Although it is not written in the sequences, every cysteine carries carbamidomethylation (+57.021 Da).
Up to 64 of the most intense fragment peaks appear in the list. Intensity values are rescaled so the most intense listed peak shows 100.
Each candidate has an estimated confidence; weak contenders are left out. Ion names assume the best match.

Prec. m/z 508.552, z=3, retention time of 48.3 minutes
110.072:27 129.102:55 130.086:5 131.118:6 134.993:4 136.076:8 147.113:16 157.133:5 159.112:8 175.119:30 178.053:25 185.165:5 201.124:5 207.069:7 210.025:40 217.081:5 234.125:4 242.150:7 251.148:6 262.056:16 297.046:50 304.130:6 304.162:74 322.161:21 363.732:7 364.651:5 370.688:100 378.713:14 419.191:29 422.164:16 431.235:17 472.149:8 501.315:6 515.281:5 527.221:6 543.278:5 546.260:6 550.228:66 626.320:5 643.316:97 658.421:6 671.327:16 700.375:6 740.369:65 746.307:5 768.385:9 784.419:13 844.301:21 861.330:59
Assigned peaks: 175.119 is y1; 304.162 is y2; 419.191 is y3; 550.228 is y4; 746.307 is b7; 861.330 is b8; 527.221 is b5-17; 364.651 is b7-18(2+); 844.301 is b8-17; 422.164 is b8-18(2+)
First choice: QSRGDSDDIMDER
Conf.: 99%
Elemental formula: C57H94N20O27S; Bonds covered: 6 of 12; Neutral mass: 1522.634 Da; Residues whose order the peaks leave open: Q1-D7

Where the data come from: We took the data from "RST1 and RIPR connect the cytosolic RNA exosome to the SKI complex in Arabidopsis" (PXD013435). In terms of species, the sample is from Arabidopsis thaliana. Sample details: strain: Col-0; material: flower buds. Enzymatic digestion was performed using trypsin. Spectrometer: Q Exactive.